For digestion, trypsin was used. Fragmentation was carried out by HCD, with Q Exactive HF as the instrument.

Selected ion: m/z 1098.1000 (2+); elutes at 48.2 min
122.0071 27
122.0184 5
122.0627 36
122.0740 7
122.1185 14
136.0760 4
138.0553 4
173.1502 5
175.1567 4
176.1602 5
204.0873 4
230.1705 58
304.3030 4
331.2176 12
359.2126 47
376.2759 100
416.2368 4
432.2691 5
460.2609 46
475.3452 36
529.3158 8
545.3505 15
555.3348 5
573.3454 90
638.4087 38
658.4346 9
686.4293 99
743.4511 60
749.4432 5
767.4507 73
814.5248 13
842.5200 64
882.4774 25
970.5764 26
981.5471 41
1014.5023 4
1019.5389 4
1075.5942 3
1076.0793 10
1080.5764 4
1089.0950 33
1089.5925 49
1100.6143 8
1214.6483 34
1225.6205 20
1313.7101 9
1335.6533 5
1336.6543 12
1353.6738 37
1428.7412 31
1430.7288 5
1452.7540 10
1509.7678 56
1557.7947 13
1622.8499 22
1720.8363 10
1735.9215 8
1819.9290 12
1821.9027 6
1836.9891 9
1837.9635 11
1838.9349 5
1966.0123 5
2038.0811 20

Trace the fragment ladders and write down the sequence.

The uncharged mass of the precursor at m/z 1098.1000 (2+) is 2194.185 Da.

y ladder (C-terminus first), start = water + proton (19.018):
y1 376.2759: +357.2581 = K(+229.16)
y2 475.3452: +99.0693 = V
y3 638.4087: +163.0635 = Y
y4 767.4507: +129.0420 = E
y5 882.4774: +115.0267 = D
y6 981.5471: +99.0697 = V
y8 1225.6205: +244.0734 = a mass that would fit D + E, or M(+15.99) + P
y9 1353.6738: +128.0533 = Q
y10 1452.7540: +99.0802 = V
y11 1509.7678: +57.0138 = G
y12 1622.8499: +113.0821 = L/I
y13 1735.9215: +113.0716 = L/I
y14 1836.9891: +101.0676 = T
Beyond the last y ion, up to the whole peptide (MH+): 358.20 = E with the terminal +229.16

Beginning at a proton (1.007), read the b ions from the N-terminus:
b1 359.2126: +358.2053 = E with the terminal +229.16
b2 460.2609: +101.0483 = T
b3 573.3454: +113.0845 = L/I
b4 686.4293: +113.0839 = L/I
b5 743.4511: +57.0218 = G
b6 842.5200: +99.0689 = V
b7 970.5764: +128.0564 = Q
b9 1214.6483: +244.0719 = a mass that would fit D + E, or M(+15.99) + P
b10 1313.7101: +99.0618 = V
b11 1428.7412: +115.0311 = D
b12 1557.7947: +129.0535 = E
b14 1819.9290: +262.1343 = a mass that would fit V + Y
(MH+ - H2O) less the final b ion: 357.25 = K(+229.16)

Putting the steps together: [+229.1629]-ETLLGVQ<244.0719>VDEYVK[+229.1629]. This is not a full sequence. Leu and Ile weigh the same, so both are written L.

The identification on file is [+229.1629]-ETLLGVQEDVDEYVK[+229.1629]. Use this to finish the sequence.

ED accounts for the 244.0719 gap (calc. 244.070).
Whole peptide: calculated 2194.177 Da, measured 2194.185.

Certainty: confident, 99%
Peak identities: 136.08 -> Y immonium, 230.17 -> whole tag, 331.22 -> a1, 359.21 -> b1, 376.28 -> y1, 432.27 -> a2, 460.26 -> b2, 475.35 -> y2, 545.35 -> a3, 555.33 -> b3-H2O, 573.35 -> b3, 638.41 -> y3, 658.43 -> a4, 686.43 -> b4, 743.45 -> b5, 749.44 -> y4-H2O, 767.45 -> y4, 814.52 -> a6, 842.52 -> b6, 882.48 -> y5, 970.58 -> b7, 981.55 -> y6, 1089.10 -> prec-H2O^2, 1089.59 -> prec-NH3^2, 1214.65 -> b9, 1225.62 -> y8, 1313.71 -> b10, 1335.65 -> y9-H2O, 1336.65 -> y9-NH3, 1353.67 -> y9, 1428.74 -> b11, 1452.75 -> y10, 1509.77 -> y11, 1557.79 -> b12, 1622.85 -> y12, 1720.84 -> b13, 1735.92 -> y13, 1819.93 -> b14, 1836.99 -> y14